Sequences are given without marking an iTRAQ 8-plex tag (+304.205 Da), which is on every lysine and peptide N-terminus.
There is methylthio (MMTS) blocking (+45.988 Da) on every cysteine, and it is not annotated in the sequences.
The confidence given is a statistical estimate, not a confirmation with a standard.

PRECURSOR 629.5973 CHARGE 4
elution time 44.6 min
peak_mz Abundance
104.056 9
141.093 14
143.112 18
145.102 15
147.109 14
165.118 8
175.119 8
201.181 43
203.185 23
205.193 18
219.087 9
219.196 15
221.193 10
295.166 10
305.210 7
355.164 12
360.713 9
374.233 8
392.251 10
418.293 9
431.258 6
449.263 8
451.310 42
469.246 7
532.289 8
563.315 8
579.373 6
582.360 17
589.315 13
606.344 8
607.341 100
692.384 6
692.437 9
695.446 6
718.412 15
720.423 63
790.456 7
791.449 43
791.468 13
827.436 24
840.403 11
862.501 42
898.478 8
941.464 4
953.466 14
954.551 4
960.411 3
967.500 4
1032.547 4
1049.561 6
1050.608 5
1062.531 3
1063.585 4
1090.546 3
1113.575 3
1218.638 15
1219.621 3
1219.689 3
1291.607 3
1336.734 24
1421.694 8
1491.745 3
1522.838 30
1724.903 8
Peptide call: SGTGIAAMSVMRPEQIMK (0.99)
PTMs: only the fixed ones
Chemical formula: C93[13C]14H187N29[15N]2O31S3
Calculated monoisotopic mass: 2514.3582 Da
Share of listed intensity explained: 54%
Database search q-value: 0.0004
Protein: V-type proton ATPase 16 kDa proteolipid subunit c (ATP6V0C, P27449)
Organism: Homo sapiens
Order not fixed by the main ion series: T3-G4, M11-Q15
Peak assignments:
451.31  y1
582.36  y2
695.45  y3
1336.73  y8
718.41  y9²⁺
1522.84  y10
827.44  y11²⁺
1724.90  y12
898.48  y13²⁺
392.25  b1
449.26  b2
607.34  b4
720.42  b5
791.45  b6
862.50  b7
967.50  b16²⁺
431.26  b2-H2O
589.32  b4-H2O
355.16  int. PEQ
305.21  intact tag

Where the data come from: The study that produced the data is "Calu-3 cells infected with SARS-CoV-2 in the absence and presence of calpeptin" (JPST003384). organism=Homo sapiens. Sample conditions: strain: Calu-3; material: cells. The peptides come from proteins digested with trypsin. What were the spectra measured on? TripleTOF 5600.